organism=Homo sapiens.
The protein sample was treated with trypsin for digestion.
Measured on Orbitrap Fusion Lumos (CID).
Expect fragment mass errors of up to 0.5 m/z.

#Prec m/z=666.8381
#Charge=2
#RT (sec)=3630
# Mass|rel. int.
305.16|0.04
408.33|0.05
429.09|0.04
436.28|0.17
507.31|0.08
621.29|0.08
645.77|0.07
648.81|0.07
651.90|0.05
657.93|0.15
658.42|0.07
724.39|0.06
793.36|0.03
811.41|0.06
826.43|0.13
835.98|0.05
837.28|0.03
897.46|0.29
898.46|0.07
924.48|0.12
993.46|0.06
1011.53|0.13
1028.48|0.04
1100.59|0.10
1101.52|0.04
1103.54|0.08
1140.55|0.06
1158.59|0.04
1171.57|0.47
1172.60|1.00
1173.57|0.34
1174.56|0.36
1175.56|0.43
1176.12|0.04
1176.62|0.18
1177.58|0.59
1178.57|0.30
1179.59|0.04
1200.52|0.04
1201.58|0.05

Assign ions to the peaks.
826.43 y7+
897.46 y8+ +A
436.28 b1+ +[TMTpro]-M
507.31 b2+ +A
724.39 b4+ +GC[Carbamidomethyl]
811.41 b5+ +S
924.48 b6+ +L
1011.53 b7+ +S
1158.59 b8+ +F
793.36 b5-H2O+
993.46 b7-H2O+
1140.55 b8-H2O+
408.33 a1+
657.93 precursor-H2O++
898.46 y8+ iso1

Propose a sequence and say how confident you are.
[TMTpro]-MAGC[Carbamidomethyl]SLSFR, confident

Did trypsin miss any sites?
No missed cleavages.